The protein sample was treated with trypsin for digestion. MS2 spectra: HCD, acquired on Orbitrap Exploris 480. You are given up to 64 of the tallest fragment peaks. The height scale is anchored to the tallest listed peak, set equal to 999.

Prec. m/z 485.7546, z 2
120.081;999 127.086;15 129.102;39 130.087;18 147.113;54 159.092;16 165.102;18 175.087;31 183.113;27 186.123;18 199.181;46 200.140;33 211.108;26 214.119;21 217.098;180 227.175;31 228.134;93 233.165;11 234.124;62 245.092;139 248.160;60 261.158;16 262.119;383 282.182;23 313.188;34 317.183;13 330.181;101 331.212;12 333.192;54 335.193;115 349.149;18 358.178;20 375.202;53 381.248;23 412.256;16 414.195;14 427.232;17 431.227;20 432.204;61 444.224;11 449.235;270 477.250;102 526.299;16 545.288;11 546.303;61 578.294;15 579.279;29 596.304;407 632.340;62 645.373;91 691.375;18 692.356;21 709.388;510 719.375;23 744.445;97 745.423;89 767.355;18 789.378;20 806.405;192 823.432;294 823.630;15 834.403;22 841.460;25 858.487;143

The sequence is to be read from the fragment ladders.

The neutral mass of the precursor (m/z 485.7546, 2+) is 969.495 Da.

y ions in order from the C-terminus, measured from water plus a proton (19.018):
y1 147.113: +128.095 = K
y2 248.160: +101.047 = T
y3 335.193: +87.033 = S
y4 449.235: +114.042 = N
y5 596.304: +147.069 = F
y6 709.388: +113.084 = L/I
y7 823.432: +114.044 = N
Between the last y ion and the whole peptide (MH+): 147.07 = F

Reading from the N-terminal end, the b series starts at a proton (1.007):
b2 262.119: +261.112 = possibly F + N (order not shown)
b3 375.202: +113.083 = L/I

The peptide matched here is FNLFNSTK; its mass is calculated as 969.492 Da. The masses do not tell L from I, so that choice is not read from the ladders.

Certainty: 99%
Ions assigned:
- 147.11: y1
- 248.16: y2
- 335.19: y3
- 449.24: y4
- 596.30: y5
- 709.39: y6
- 823.43: y7
- 262.12: b2
- 375.20: b3
- 129.10: y1-H2O
- 130.09: y1-NH3
- 317.18: y3-H2O
- 431.23: y4-H2O
- 578.29: y5-H2O
- 579.28: y5-NH3
- 691.38: y6-H2O
- 692.36: y6-NH3
- 806.41: y7-NH3
- 245.09: b2-NH3
- 358.18: b3-NH3
- 234.12: a2
- 233.17: LF-CO internal
- 261.16: LF internal
- 349.15: FNS internal
- 120.08: imm(F)
Probably co-isolated: INVVNVWK/2 at m/z 486.29, with b2 228.13, y2 333.19, y4 546.30, y5 645.37, y6 744.45, y7 858.49